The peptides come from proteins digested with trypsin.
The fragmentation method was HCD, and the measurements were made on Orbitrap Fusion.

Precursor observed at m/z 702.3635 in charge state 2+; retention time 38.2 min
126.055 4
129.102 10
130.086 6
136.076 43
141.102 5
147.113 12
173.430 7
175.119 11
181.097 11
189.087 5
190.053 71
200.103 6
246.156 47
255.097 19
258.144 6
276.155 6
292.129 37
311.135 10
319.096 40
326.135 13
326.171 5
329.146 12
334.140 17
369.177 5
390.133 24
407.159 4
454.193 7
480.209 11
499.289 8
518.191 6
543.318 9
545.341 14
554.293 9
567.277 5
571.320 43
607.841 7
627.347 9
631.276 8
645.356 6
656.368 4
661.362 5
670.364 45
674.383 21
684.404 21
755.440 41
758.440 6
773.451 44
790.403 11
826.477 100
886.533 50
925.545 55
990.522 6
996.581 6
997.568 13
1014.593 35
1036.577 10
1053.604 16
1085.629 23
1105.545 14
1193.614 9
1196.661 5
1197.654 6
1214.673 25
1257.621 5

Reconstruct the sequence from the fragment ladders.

Precursor: m/z 702.3635; charge: 2+; neutral mass: 1402.712 Da.

y ladder (C-terminus first), start = water + proton (19.018):
y1 147.113: +128.095 = K
y2 276.155: +129.042 = E
y4 545.341: +269.186 = a gap consistent with L/I + R
y5 674.383: +129.042 = E
y6 773.451: +99.068 = V
y7 886.533: +113.082 = L/I
y8 1014.593: +128.060 = Q
y9 1085.629: +71.036 = A
y10 1214.673: +129.044 = E
Gap from the last y ion to MH+: 189.05 = M(+15.99) with the terminal +42.01

With a proton (1.007) as the starting point, the b ladder from the N-terminus reads:
b1 190.053: +189.046 = M(+15.99) with the terminal +42.01
b2 319.096: +129.043 = E
b3 390.133: +71.037 = A
b4 518.191: +128.058 = Q
b5 631.276: +113.085 = L/I
b(n) 1257.621: +626.345 = residues not identified by this step
Delta (MH+ - H2O - last b): 128.09 = K

From these steps alone: (+42.01)-M(+15.99)EAQLVE(269.186 Da)EK. Mass does not tell L from I, so L stands for either.

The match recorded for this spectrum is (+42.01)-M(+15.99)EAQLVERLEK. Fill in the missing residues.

269.186: RL, 269.185 by calculation
Peptide mass: 1402.713 Da (calculated).

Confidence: secure
Peak assignments:
m/z 147.113: y1
m/z 276.155: y2
m/z 545.341: y4
m/z 674.383: y5
m/z 773.451: y6
m/z 886.533: y7
m/z 1014.593: y8
m/z 1085.629: y9
m/z 543.318: y9²⁺
m/z 1214.673: y10
m/z 607.841: y10²⁺
m/z 190.053: b1
m/z 319.096: b2
m/z 390.133: b3
m/z 518.191: b4
m/z 631.276: b5
m/z 1257.621: b10
m/z 129.102: y1-H2O
m/z 130.086: y1-NH3
m/z 258.144: y2-H2O
m/z 656.368: y5-H2O
m/z 755.440: y6-H2O
m/z 996.581: y8-H2O
m/z 997.568: y8-NH3
m/z 499.289: y8-NH3²⁺
m/z 1196.661: y10-H2O
m/z 1197.654: y10-NH3
m/z 255.097: b2-CH4SO
m/z 326.135: b3-CH4SO
m/z 454.193: b4-CH4SO
m/z 567.277: b5-CH4SO
m/z 1193.614: b10-CH4SO
m/z 670.364: p-CH4SO²⁺
m/z 200.103: int. AQ
m/z 311.135: int. EAQ-H2O
m/z 329.146: int. EAQ
Looks chimeric with: STYQVAALPLDAR, 2+, precursor 702.88. Ions: y1 175.119, b2 189.087, y2 246.156, b4 480.209, y5 571.320, y6 684.404, y8 826.477, y9 925.545, y10 1053.604